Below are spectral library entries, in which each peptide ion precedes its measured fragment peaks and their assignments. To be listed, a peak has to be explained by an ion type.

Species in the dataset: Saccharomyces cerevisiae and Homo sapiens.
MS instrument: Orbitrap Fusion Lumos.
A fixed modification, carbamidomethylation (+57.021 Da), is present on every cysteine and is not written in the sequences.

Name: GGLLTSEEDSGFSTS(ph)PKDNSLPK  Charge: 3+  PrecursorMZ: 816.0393
#1 171.0770	0.05 internal-TS-H2O
#2 187.1447	0.07 internal-LT-CO
#3 189.0876	0.05 internal-TS
#4 197.1292	0.04 internal-LT-H2O
#5 200.1399	0.07 a3
#6 215.1399	0.09 internal-LT
#7 217.0827	0.06 internal-SE
#8 226.1559	0.18 y2-H2O
#9 228.1351	0.78 b3
#10 244.1665	1.00 y2
#11 313.2248	0.16 a4
#12 341.2197	0.10 b4
#13 346.1258	0.03 internal-SEE
#14 357.2513	0.05 y3
#15 414.2730	0.07 a5
#16 424.2574	0.07 b5-H2O
#17 442.2675	0.11 b5
#18 444.2827	0.04 y4
#19 511.2894	0.05 b6-H2O
#20 558.3285	0.11 y5
#21 627.2950	0.05 y11(2+)
#22 655.3436	0.11 y6-H2O
#23 673.3545	0.08 y6
#24 729.3397	0.06 y13(2+)
#25 772.8604	0.14 y14(2+)
#26 810.0384	0.04 parent-H2O(3+)
#27 830.3701	0.09 y15(2+)
#28 845.9027	0.03 y16-H3PO4(2+)
#29 885.8864	0.06 y16-H2O(2+)
#30 894.8916	0.06 y16(2+)
#31 898.5025	0.34 y8
#32 950.4115	0.05 y17-H2O(2+)
#33 950.9092	0.08 y17-H2O(2+) iso1
#34 953.9403	0.09 y18-H3PO4(2+)
#35 959.4148	0.05 y17(2+)
#36 967.5197	0.06 y9-H3PO4
#37 993.9271	0.03 y18-H2O(2+)
#38 994.4267	0.05 y18-H2O(2+) iso1
#39 1002.9297	0.21 y18(2+)
#40 1004.4606	0.12 y19-H3PO4(2+)
#41 1044.4485	0.06 y19-H2O(2+)
#42 1053.4539	0.24 y19(2+)
#43 1065.4999	0.05 y9
#44 1068.5720	0.06 y10-H3PO4
#45 1109.9938	0.04 y20(2+)
#46 1155.6039	0.05 y11-H3PO4
#47 1166.5477	0.04 y10
#48 1253.5834	0.10 y11
#49 1544.7097	0.04 y14
Assignment confidence: 99%

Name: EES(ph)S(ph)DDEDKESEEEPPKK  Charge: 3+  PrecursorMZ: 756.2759
#1 231.0985	0.12 a2
#2 241.0826	0.20 b2-H2O
#3 257.1999	0.07 y2-H2O
#4 259.0933	0.13 b2
#5 275.2093	0.05 y2
#6 323.2090	0.33 internal-PPK
#7 372.2609	0.15 y3
#8 469.3148	1.00 y4
#9 580.3478	0.11 y5-H2O
#10 598.3600	0.10 y5
#11 600.8117	0.13 y10(2+)
#12 658.3198	0.31 y11(2+)
#13 713.8416	0.12 y12-H2O(2+)
#14 722.8452	0.10 y12(2+)
#15 727.4006	0.24 y6
#16 780.3538	0.13 y13(2+)
#17 835.2386	0.13 b13(2+)
#18 837.8716	0.09 y14(2+)
#19 856.4446	0.13 y7
#20 943.4778	0.31 y8
#21 1054.5061	0.08 y9-H2O
#22 1072.5227	0.12 y9
Assignment confidence: 99%